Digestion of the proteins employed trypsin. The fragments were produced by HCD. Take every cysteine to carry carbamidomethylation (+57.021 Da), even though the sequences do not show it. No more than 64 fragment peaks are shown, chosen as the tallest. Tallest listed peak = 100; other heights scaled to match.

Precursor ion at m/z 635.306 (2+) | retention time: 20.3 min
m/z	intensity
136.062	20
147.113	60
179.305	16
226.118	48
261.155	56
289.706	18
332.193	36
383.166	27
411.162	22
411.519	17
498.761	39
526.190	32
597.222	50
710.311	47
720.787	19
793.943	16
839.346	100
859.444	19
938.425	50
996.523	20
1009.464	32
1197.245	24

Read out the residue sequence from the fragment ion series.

The 2+ precursor ion, m/z 635.306, has neutral mass 1268.597 Da.

Reading from the C-terminal end, the y series starts at water plus a proton (19.018):
y1 147.113: +128.095 = K
y2 261.155: +114.042 = N
y3 332.193: +71.038 = A
y? 859.444: +527.251 = an unassigned stretch
y? 996.523: +137.079 = H
The whole peptide (MH+) lies 273.08 above the last y ion, matching an unassigned stretch

b ladder (N-terminus first), start = proton (1.007):
b? 411.162: +410.155 = an unassigned stretch
b? 526.190: +115.028 = D
b? 597.222: +71.032 = A
b? 710.311: +113.089 = L/I
b? 839.346: +129.035 = E
b? 938.425: +99.079 = V
b? 1009.464: +71.039 = A
From: last b ion; to: whole peptide (MH+ - H2O); difference: 242.13 = a gap consistent with E + L/I, or K + N

These singly charged ions give only part of the sequence: [gap 273.08]HDALEVANK. Leu and Ile weigh the same, so both are written L.

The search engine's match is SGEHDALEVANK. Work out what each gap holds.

SGE accounts for the 273.08 gap (calc. 273.096).
Total: 1268.600 Da calculated, 1268.597 Da from the precursor.

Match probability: 99%
What each peak is: 147.113 is y1 | 261.155 is y2 | 332.193 is y3 | 859.444 is y8 | 996.523 is y9 | 498.761 is y9^2+ | 411.162 is b4 | 526.190 is b5 | 597.222 is b6 | 710.311 is b7 | 839.346 is b8 | 938.425 is b9 | 1009.464 is b10 | 383.166 is a4